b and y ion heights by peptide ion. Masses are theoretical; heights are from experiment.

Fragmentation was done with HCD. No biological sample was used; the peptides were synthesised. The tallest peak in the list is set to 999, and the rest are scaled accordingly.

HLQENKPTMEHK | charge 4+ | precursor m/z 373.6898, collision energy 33
142.589 69 y2(2+)
147.113 146 y1
248.123 40 y6(3+)
251.150 999 b2
284.172 377 y2
323.155 22 y5(2+)
371.681 106 y6(2+)
379.209 159 b3
413.214 170 y3
424.225 72 b7(2+)
435.729 42 y7(2+)
452.231 19 y11(3+)
474.749 21 b8(2+)
508.251 123 b4
544.255 176 y4
622.294 100 b5
645.302 220 y5
742.355 186 y6
750.389 35 b6

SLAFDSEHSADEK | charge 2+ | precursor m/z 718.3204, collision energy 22
147.113 232 y1
201.123 429 b2
272.160 450 b3
276.155 875 y2
419.229 237 b4
582.744 499 y10(2+)
618.262 999 y11(2+)
686.310 423 y6
1017.412 360 y9
1160.485 456 b11
1164.480 288 y10
1235.517 236 y11
1289.528 228 b12

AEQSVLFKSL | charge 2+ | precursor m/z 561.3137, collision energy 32
132.102 274 y1
201.087 804 b2
219.134 381 y2
304.194 24 y5(2+)
329.146 308 b3
347.229 999 y3
416.178 176 b4
461.274 26 y8(2+)
494.297 722 y4
515.246 82 b5
607.381 706 y5
628.330 65 b6
706.450 271 y6
793.482 509 y7
921.540 210 y8
990.525 78 b9
1050.583 16 y9

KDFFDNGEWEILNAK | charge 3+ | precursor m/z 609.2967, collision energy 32
147.113 140 y1
218.150 293 y2
223.142 9 y4(2+)
244.129 180 b2
279.684 30 y5(2+)
327.150 25 b5(2+)
332.193 671 y3
384.172 34 b6(2+)
391.198 245 b3
412.682 64 b7(2+)
437.245 89 y7(2+)
445.277 922 y4
477.204 5 b8(2+)
538.266 186 b4
558.361 999 y5
570.243 33 b9(2+)
634.765 18 b10(2+)
653.293 278 b5
687.404 861 y6
691.307 9 b11(2+)
767.336 59 b6
824.357 191 b7
873.483 544 y7
953.400 382 b8
1002.525 26 y8
1059.547 17 y9
1139.479 86 b9
1268.522 63 b10
1381.606 11 b11

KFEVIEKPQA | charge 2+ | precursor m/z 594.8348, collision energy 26
218.114 46 y2
276.171 335 b2
315.166 911 y3
392.732 22 y7(2+)
405.213 267 b3
443.261 329 y4
486.282 79 b8(2+)
504.282 395 b4
530.787 40 y9(2+)
550.311 103 b9(2+)
572.304 456 y5
617.366 306 b5
685.388 680 y6
746.408 369 b6
784.456 551 y7
874.503 430 b7
913.499 963 y8
971.556 67 b8
1060.567 999 y9

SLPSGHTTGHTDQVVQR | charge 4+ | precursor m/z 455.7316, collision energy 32
175.119 447 y1
201.123 666 b2
201.627 28 y3(2+)
303.178 368 y2
402.246 999 y3
423.227 20 y7(2+)
460.232 184 y12(3+)
479.239 141 y13(3+)
491.757 185 y8(2+)
501.314 565 y4
508.250 331 y14(3+)
520.268 125 y9(2+)
540.601 874 y15(3+)
570.791 208 y10(2+)
596.273 49 b12(2+)
621.315 444 y11(2+)
629.373 665 y5
660.302 37 b13(2+)
689.845 168 y12(2+)
709.837 133 b14(2+)
718.355 226 y13(2+)
744.400 615 y6
761.871 509 y14(2+)
781.384 18 b8
845.448 550 y7
982.506 69 y8
1039.528 139 y9
1140.576 115 y10
1241.623 94 y11

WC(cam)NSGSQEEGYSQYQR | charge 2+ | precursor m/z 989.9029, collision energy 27
175.119 250 y1
303.178 285 y2
347.117 728 b2
461.160 156 b3
466.241 433 y3
548.192 151 b4
594.299 300 y4
605.214 62 b5
681.331 847 y5
692.246 58 b6
759.826 34 y13(2+)
816.848 126 y14(2+)
820.304 88 b7
844.395 239 y6
896.863 194 y15(2+)
901.416 999 y7
949.347 102 b8
1030.459 715 y8
1078.389 91 b9
1135.411 47 b10
1159.501 628 y9
1287.560 360 y10
1298.474 68 b11
1374.592 270 y11
1385.506 24 b12
1431.614 462 y12
1513.565 34 b13
1518.646 365 y13
1632.688 613 y14
1676.628 24 b14
1792.719 53 y15
1804.687 73 b15